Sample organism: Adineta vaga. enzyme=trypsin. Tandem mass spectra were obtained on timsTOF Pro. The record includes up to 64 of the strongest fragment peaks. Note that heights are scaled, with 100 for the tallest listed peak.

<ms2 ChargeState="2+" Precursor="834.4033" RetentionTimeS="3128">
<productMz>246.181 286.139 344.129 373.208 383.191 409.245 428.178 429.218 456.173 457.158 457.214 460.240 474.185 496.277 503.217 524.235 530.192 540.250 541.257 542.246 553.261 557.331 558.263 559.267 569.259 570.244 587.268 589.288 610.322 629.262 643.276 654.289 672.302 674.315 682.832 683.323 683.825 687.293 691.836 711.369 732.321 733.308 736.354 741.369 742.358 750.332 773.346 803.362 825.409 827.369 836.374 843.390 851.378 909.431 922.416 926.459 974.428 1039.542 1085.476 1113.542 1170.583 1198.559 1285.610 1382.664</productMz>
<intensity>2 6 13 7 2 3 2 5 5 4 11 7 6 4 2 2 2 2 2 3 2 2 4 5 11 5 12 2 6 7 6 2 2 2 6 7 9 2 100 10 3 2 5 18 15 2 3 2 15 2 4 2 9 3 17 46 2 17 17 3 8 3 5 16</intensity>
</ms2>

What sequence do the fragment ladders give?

Charge 2+ and m/z 834.4033 put the neutral mass of the precursor at 1666.792 Da.

For the y series, read from the C-terminus and start from water plus a proton (19.018):
y2 246.181: +227.163 = a gap consistent with K + V
y3 409.245: +163.064 = Y
y4 496.277: +87.032 = S
y5 610.322: +114.045 = N
y6 711.369: +101.047 = T
y7 825.409: +114.040 = N
y8 926.459: +101.050 = T
y9 1039.542: +113.083 = L/I
y10 1170.583: +131.041 = M
y11 1285.610: +115.027 = D
y12 1382.664: +97.054 = P
Delta (MH+ - last y): 285.14 = a gap consistent with E + R, or V + W

b-ion series, N-terminus onward, starting at 1.007 (a proton):
b ion 286.139: +285.132 = a gap consistent with E + R, or V + W
b ion 383.191: +97.052 = P
b ion 629.262: +246.071 = a gap consistent with D + M
b ion 843.390: +214.128 = a gap consistent with L/I + T

What the steps support is [285.132]PDMLTNTNSY[227.163]; they leave the rest open. Read L as L or I.

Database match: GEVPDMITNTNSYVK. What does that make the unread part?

285.132 = GEV (calculated 285.132)
227.163 = VK (calculated 227.163)
Peptide mass: 1666.787 Da (calculated).

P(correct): 99%
What each peak is: 691.836 = y12 2+, 926.459 = y8, 741.369 = y13 2+, 1039.542 = y9, 1382.664 = y12, 825.409 = y7, 344.129 = internal PDM, 457.214 = internal PDMI, 711.369 = y6, 683.825 = y12-NH3 2+ 13C, 1170.583 = y10, 629.262 = b6, 683.323 = y12-NH3 2+, 682.832 = y12-H2O 2+, 286.139 = b3, 610.322 = y5, 1285.610 = y11, 496.277 = y4, 558.263 = internal PDMIT, 409.245 = y3, 909.431 = y8-NH3, 246.181 = y2, 383.191 = b4, 672.302 = internal PDMITN, 843.390 = b8